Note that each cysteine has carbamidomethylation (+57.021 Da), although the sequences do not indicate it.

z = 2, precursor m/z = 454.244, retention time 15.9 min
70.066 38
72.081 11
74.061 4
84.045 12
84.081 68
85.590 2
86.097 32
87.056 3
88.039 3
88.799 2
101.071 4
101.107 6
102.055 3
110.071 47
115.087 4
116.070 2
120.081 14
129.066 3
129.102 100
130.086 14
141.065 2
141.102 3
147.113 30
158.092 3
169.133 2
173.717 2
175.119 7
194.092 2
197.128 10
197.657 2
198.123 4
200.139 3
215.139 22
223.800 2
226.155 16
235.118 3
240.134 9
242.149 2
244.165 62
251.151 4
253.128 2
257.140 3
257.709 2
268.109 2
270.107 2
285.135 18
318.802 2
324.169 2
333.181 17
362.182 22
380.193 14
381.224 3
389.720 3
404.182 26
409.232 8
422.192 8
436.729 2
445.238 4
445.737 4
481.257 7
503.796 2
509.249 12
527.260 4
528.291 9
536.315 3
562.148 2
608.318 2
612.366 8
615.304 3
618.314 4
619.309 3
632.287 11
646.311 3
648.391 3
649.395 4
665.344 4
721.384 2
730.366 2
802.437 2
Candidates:
- ELHFHPK (99%)
Modifications: none; Calculated mass: 906.4712 Da; Intensity explained: 75%; Bond coverage: 6 of 6; Protein: pyruvate carboxylase (MEDL_25754, A0A8S3RTJ0); Precursor neutral mass: 906.473 Da
Assigned peaks: 70.066 = imm P, 84.045 = imm E-H2O, 84.081 = imm K-NH3, 86.097 = imm L/I, 101.107 = imm K, 102.055 = a1, 110.071 = imm H, 120.081 = imm F, 129.102 = y1-H2O, 130.086 = y1-NH3, 147.113 = y1, 215.139 = a2, 226.155 = y2-H2O, 235.118 = int(HP), 244.165 = y2, 251.151 = int(LH), 257.140 = int(HF-CO), 285.135 = int(HF), 333.181 = y5²⁺, 362.182 = b3-H2O, 380.193 = b3, 381.224 = y3, 389.720 = y6²⁺, 422.192 = int(HFH), 445.238 = parent-H2O²⁺, 445.737 = parent-H2O²⁺ 13C, 509.249 = b4-H2O, 527.260 = b4, 528.291 = y4, 646.311 = b5-H2O, 665.344 = y5

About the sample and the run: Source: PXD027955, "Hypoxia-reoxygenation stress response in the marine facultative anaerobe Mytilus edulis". Species of origin: Mytilus edulis. The sample: material: digestive gland mitochondria; extract: phosphoprotein enrichment; treatment: normoxic control. enzyme=trypsin. Run on Q Exactive.